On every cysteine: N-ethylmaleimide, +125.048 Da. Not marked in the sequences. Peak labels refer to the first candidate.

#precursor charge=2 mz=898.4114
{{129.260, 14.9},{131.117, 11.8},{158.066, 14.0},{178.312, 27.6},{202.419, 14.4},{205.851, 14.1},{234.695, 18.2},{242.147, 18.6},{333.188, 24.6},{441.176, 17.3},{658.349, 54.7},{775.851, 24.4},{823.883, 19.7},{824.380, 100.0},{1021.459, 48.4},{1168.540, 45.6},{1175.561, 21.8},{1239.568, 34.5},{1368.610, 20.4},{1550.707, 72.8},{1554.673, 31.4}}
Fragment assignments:
y3	333.188
y6	658.349
y9	1021.459
y10	1168.540
y11	1239.568
y12	1368.610
y14	1554.673
b2	242.147
y11-64	1175.561
Peptide call: LQGEEAFSM[Oxidation]EPLDASR (0.90)
Calculated mass: 1794.8094 Da
Intensity explained: 46%
Measured neutral mass: 1794.808 Da
Residues whose order the peaks leave open: L1-Q2, G3-E4, S8-E10, P11-D13, A14-R16

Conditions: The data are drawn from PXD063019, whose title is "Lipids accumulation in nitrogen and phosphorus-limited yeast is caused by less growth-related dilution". Species in the dataset: Yarrowia lipolytica and Rhodotorula toruloides. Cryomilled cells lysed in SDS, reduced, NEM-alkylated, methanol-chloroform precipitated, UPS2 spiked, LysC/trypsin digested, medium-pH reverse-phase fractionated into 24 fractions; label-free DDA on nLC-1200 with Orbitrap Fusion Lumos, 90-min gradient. Recorded for this sample: strain: IFO0880; material: cells; method: label-free data-dependent acquisition, Orbitrap Fusion Lumos. Proteolytic enzyme: trypsin. Precursors were fragmented using HCD.